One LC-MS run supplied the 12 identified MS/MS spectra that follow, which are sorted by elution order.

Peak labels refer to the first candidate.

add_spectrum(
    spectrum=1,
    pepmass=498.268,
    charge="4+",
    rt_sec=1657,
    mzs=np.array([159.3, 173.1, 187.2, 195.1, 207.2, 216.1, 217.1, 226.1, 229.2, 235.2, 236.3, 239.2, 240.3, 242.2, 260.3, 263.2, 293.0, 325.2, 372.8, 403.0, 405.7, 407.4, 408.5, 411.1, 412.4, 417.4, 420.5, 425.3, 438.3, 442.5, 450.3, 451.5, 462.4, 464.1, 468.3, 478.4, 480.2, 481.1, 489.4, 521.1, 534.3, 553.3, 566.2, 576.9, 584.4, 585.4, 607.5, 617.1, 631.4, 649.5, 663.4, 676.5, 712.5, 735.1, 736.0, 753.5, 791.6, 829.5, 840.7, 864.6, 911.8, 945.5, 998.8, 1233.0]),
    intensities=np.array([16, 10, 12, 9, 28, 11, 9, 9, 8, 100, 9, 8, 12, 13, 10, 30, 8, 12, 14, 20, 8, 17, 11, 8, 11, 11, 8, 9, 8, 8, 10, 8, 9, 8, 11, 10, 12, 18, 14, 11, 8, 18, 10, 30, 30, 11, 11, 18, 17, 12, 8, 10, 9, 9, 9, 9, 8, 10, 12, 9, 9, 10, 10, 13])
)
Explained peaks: 235.2 is a2, 260.3 is y2, 263.2 is b2, 293.0 is y5^2, 534.3 is y14^3, 553.3 is y15^3, 576.9 is y16^3, 584.4 is y5, 585.4 is y5 M+1, 617.1 is y11^2, 712.5 is y6, 840.7 is y7, 864.6 is y16^2, 911.8 is y8, 998.8 is y9
Putative peptide: VYAGETHPHSAQKPQVLK
ID confidence: confident
Elemental formula: C89H140N26O26; Bonds covered: 10 of 17; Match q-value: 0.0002

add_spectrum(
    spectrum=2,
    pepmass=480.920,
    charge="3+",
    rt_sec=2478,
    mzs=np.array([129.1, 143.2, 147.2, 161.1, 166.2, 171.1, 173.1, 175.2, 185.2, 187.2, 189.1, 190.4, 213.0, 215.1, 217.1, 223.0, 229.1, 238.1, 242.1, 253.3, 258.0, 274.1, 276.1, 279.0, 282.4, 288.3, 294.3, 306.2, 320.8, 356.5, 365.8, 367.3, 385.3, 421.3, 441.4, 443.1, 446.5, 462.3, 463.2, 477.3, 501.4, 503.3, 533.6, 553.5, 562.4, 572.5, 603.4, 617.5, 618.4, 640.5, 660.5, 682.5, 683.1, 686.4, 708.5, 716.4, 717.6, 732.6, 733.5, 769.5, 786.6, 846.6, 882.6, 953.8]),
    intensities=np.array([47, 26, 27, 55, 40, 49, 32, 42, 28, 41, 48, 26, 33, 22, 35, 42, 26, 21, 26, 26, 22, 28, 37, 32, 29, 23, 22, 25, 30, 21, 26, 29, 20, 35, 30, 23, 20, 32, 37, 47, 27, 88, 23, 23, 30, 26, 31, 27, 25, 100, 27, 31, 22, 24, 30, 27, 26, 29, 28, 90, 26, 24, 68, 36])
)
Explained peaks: 161.1 is a2, 175.2 is y1, 189.1 is b2, 276.1 is y2, 320.8 is y5^2, 356.5 is y9^3, 385.3 is y6^2, 477.3 is y8^2, 503.3 is y4, 562.4 is y10^2, 640.5 is y5, 769.5 is y6, 882.6 is y7, 953.8 is y8
Putative peptide: TSEGLALEHVQTR
ID confidence: confident
Elemental formula: C60H101N19O22; Bonds covered: 10 of 12; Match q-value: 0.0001

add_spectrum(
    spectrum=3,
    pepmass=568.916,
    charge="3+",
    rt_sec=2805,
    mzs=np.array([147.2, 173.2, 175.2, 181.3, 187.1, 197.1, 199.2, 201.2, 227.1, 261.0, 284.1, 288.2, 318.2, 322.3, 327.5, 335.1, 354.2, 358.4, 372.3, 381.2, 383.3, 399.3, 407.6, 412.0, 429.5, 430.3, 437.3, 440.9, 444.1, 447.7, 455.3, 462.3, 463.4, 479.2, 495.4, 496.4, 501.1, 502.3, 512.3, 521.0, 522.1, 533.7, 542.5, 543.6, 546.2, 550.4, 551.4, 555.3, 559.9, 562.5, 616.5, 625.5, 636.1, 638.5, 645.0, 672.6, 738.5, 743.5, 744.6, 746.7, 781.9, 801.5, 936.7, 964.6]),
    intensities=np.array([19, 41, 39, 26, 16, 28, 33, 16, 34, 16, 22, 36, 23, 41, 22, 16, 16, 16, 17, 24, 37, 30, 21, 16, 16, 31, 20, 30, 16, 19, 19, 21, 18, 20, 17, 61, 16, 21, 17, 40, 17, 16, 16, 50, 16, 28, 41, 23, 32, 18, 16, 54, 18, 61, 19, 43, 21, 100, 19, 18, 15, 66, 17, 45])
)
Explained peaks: 175.2 is y1, 227.1 is b2-18, 284.1 is b3-18, 288.2 is y2, 372.3 is y7^2, 430.3 is y4, 440.9 is y8^2, 521.0 is y9^2, 543.6 is y5, 546.2 is b5-18, 638.5 is b11^2, 645.0 is y11^2, 672.6 is y6, 743.5 is y7, 744.6 is y7 M+1
Putative peptide: EDGDM[Oxidation]TC[Carbamidomethyl]HAELAALR
ID confidence: confident
Elemental formula: C67H109N21O27S2; Bonds covered: 9 of 14; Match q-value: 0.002

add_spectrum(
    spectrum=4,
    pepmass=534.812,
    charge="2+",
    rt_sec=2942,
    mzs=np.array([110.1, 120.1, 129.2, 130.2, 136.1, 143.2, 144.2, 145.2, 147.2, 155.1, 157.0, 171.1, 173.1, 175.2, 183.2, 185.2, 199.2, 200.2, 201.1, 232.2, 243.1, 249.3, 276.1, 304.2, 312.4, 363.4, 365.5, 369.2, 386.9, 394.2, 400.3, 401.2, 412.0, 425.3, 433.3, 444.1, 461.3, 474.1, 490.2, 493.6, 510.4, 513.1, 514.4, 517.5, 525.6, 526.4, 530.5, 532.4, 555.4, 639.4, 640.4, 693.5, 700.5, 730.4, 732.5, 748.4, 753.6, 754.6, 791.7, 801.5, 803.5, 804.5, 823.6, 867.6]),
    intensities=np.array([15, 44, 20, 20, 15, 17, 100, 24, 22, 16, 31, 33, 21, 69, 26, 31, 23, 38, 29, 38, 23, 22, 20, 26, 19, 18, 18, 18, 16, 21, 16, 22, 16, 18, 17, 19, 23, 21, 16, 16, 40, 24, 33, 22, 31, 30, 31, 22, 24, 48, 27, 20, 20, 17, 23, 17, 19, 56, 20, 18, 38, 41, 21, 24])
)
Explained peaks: 129.2 is a1, 157.0 is y1-18, 175.2 is y1, 369.2 is b3, 401.2 is y3, 514.4 is y4, 525.6 is prec-18^2, 555.4 is b5, 700.5 is y6
Putative peptide: RPDADLLLR
ID confidence: probable
Elemental formula: C46H81N15O14; Bonds covered: 4 of 8; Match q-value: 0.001

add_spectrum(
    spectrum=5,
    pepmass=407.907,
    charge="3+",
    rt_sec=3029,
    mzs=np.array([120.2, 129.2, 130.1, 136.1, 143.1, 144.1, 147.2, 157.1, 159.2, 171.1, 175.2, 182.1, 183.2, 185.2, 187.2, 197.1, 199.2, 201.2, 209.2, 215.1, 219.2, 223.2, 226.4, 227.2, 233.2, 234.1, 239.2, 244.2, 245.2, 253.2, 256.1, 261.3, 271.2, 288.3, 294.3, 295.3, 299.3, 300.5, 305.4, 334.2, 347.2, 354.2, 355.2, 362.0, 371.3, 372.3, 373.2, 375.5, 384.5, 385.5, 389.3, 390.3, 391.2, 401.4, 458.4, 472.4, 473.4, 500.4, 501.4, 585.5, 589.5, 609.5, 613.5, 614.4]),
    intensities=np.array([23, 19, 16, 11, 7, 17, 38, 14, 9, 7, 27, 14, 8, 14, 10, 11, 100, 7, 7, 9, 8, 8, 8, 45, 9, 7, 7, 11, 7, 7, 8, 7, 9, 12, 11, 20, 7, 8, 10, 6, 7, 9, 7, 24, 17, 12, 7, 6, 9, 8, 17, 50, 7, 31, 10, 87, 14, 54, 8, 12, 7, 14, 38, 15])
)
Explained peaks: 175.2 is y1, 201.2 is y3^2, 239.2 is b2-17, 288.3 is y2, 305.4 is y5^2, 362.0 is y6^2, 371.3 is b3, 401.4 is y3, 472.4 is y4, 473.4 is y4 M+1, 500.4 is b4, 501.4 is b4 M+1, 609.5 is y5, 613.5 is b5, 614.4 is b5 M+1
Putative peptide: VRDELHALLR
ID confidence: confident
Elemental formula: C53H92N18O15; Bonds covered: 7 of 9; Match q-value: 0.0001

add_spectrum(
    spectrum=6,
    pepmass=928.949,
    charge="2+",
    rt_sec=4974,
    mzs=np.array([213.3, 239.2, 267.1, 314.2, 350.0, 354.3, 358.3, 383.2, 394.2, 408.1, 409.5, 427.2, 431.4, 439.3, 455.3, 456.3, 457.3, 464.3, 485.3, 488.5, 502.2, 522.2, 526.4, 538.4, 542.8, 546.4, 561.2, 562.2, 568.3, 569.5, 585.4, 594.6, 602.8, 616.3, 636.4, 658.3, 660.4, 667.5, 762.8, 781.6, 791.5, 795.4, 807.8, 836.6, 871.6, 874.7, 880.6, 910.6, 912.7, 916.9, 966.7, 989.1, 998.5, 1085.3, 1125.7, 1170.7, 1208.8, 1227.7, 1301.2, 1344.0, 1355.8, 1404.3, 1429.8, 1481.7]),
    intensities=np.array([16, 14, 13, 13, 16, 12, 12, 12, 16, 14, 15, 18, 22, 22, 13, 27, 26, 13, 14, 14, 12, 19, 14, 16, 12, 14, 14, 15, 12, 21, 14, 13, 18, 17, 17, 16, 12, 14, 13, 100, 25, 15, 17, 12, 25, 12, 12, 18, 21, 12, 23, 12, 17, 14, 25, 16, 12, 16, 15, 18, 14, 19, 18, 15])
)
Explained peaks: 439.3 is y4-17, 456.3 is y4, 485.3 is b4-18, 569.5 is y5, 667.5 is y6-17, 781.6 is y7, 880.6 is y8
Putative peptide: YLPEDDEDVPDIAPIR
ID confidence: probable
Elemental formula: C82H125N19O30; Bonds covered: 4 of 15; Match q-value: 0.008

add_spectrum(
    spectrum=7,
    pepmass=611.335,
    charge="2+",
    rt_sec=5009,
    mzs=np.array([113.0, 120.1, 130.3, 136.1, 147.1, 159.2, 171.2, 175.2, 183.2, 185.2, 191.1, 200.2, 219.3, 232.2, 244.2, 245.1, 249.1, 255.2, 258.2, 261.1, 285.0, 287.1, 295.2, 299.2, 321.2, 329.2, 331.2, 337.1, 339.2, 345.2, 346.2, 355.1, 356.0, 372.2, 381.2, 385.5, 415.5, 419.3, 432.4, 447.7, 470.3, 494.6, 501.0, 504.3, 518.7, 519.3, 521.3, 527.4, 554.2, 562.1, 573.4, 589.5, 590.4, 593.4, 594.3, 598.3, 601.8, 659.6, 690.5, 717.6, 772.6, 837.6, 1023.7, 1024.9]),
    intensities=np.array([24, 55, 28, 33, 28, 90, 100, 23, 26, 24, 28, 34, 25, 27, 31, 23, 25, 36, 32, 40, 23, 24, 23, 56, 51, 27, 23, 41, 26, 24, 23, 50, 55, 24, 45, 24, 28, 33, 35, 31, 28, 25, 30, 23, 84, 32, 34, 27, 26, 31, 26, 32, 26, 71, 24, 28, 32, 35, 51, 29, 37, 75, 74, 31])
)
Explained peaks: 120.1 is F immonium, 130.3 is y1-17, 147.1 is y1, 159.2 is W immonium, 171.2 is a2, 295.2 is y7^2, 385.5 is b3, 419.3 is y5, 562.1 is y11^2, 589.5 is y7, 690.5 is y8, 837.6 is y9, 1023.7 is y10, 1024.9 is y10 M+1
Putative peptide: VVWFTGLSGAGK
ID confidence: confident
Elemental formula: C58H88N14O15; Bonds covered: 7 of 11; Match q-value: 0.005

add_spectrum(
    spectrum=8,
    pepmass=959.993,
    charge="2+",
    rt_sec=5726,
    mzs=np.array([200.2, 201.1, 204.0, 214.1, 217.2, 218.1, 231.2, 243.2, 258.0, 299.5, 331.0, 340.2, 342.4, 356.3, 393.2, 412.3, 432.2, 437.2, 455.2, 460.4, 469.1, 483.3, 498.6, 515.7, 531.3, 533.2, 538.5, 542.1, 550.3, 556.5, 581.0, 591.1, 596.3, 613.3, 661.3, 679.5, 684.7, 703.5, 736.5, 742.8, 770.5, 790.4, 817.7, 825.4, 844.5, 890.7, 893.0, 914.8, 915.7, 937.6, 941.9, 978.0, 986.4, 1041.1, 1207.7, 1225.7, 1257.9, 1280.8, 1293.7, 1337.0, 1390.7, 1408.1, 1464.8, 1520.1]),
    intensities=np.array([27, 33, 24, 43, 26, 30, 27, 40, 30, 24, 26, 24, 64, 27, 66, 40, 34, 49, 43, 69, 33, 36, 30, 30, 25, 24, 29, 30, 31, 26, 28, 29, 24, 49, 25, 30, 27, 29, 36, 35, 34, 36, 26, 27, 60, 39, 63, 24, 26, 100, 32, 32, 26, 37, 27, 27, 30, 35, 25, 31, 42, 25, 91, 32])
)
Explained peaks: 200.2 is y2-18, 214.1 is b2, 218.1 is y2, 331.0 is y3, 342.4 is b3, 437.2 is b4-18, 455.2 is b4, 460.4 is y4, 556.5 is y5-17, 661.3 is y12^2, 684.7 is a7, 890.7 is y8, 1207.7 is y11, 1464.8 is y14
Putative peptide: VNQIGSLTESMDAIELAK
ID confidence: confident
Elemental formula: C81H139N21O30S; Bonds covered: 9 of 17; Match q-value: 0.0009

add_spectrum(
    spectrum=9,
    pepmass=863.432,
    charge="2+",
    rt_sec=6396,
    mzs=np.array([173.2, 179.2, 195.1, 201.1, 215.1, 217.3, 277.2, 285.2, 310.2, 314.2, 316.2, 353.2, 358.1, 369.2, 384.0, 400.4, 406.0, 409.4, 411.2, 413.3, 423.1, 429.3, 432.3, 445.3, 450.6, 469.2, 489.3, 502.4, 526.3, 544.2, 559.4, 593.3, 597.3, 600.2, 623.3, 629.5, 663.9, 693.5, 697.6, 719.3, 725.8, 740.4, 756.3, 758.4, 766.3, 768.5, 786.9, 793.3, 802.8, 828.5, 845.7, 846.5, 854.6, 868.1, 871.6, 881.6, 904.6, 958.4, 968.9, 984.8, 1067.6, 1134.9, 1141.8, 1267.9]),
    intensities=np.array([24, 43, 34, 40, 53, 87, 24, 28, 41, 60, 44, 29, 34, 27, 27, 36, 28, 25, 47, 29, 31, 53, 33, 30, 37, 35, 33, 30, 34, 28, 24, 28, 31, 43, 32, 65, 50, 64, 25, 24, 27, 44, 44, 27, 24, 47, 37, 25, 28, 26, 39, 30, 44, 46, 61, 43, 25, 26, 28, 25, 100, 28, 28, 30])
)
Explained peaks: 215.1 is b2, 310.2 is y2, 526.3 is y4, 768.5 is y6, 854.6 is prec-18^2, 881.6 is y7, 958.4 is b9, 1067.6 is y9, 1267.9 is y11
Putative peptide: VDPFSIGELEITDYK
ID confidence: confident
Elemental formula: C79H120N16O27; Bonds covered: 7 of 14; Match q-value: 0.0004

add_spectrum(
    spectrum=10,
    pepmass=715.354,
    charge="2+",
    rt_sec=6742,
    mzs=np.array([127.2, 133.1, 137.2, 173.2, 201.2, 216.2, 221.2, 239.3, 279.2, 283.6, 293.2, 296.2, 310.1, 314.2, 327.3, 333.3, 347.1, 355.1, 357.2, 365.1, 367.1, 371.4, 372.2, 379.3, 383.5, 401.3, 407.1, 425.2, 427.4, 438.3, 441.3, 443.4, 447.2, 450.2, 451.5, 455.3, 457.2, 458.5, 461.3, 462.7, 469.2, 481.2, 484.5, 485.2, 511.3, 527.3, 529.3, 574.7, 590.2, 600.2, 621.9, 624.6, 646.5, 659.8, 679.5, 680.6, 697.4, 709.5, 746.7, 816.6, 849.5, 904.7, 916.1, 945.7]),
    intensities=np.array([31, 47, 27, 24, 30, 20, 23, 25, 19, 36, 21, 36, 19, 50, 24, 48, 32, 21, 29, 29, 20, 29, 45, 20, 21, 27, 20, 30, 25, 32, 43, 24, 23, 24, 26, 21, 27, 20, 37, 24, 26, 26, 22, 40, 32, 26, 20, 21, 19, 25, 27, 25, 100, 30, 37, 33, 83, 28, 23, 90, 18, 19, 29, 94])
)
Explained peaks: 333.3 is y3, 355.1 is b3-17, 372.2 is b3, 485.2 is b4, 646.5 is y6, 816.6 is y8, 945.7 is y9
Putative peptide: [Gln->pyro-Glu]-QEMIEAVEALGTR
ID confidence: probable
Elemental formula: C60H100N16O22S; Bonds covered: 5 of 12; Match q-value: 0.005

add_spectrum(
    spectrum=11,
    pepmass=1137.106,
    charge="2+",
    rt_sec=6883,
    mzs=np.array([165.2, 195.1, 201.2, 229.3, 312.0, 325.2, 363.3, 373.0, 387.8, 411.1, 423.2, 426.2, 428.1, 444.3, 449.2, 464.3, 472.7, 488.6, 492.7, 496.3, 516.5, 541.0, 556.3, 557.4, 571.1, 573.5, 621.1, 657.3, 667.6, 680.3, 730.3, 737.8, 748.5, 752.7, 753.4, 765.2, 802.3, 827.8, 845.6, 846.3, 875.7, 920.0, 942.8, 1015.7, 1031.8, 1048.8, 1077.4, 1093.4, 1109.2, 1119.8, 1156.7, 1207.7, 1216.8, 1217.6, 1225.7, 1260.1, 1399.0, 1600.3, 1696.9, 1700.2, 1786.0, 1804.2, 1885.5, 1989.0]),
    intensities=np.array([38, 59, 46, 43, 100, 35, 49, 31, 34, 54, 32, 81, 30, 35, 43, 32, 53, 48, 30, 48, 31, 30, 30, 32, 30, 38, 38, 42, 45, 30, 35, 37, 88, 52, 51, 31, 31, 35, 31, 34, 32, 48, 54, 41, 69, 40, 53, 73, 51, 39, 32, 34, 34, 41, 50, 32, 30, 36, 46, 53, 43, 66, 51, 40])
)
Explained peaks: 201.2 is a2, 229.3 is b2, 472.7 is y4, 557.4 is b5, 875.7 is b8, 942.8 is y9, 1399.0 is y13, 1804.2 is y17
Putative peptide: DIQISGNFTPEEASQLALVLK
ID confidence: probable
Elemental formula: C101H165N25O34; Bonds covered: 6 of 20; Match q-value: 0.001

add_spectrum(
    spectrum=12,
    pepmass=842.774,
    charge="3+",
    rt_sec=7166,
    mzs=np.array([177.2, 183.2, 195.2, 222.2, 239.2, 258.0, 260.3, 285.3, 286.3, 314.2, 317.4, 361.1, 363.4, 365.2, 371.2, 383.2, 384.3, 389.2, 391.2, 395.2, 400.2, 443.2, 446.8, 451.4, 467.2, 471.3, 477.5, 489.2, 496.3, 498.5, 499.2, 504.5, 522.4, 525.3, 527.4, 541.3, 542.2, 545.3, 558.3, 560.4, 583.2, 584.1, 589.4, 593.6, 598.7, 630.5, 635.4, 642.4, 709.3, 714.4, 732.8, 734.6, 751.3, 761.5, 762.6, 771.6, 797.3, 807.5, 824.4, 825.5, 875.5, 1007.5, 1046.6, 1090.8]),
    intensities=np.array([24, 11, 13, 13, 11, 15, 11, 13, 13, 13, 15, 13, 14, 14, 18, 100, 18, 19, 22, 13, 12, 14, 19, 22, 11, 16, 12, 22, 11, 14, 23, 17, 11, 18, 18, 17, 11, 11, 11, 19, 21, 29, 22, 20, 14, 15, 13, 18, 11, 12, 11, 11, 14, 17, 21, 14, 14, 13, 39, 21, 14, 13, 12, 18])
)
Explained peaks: 371.2 is b4, 762.6 is y7, 875.5 is y8, 1090.8 is y10
Putative peptide: ADALFYTVGVGASAISQIAQTTDVK
ID confidence: probable
Elemental formula: C112H180N28O38; Bonds covered: 4 of 24; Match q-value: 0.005

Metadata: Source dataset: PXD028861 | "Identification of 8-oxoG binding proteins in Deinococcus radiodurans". The sample was obtained from Deinococcus radiodurans R1 = ATCC 13939 = DSM 20539. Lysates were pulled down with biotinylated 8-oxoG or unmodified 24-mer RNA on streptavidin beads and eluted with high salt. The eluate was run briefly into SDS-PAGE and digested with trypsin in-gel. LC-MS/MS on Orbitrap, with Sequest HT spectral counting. Sample conditions: strain: R1 (ATCC 13939); material: whole-cell lysate; genotype: wild type; treatment: 8-oxoG-modified RNA bait; medium: TGY; time: harvested at OD600 0.8; extract: RNA affinity pull-down eluate. Protease for the digest: trypsin. Frag. method: HCD. The fragment scans are low resolution (about ±0.5 m/z).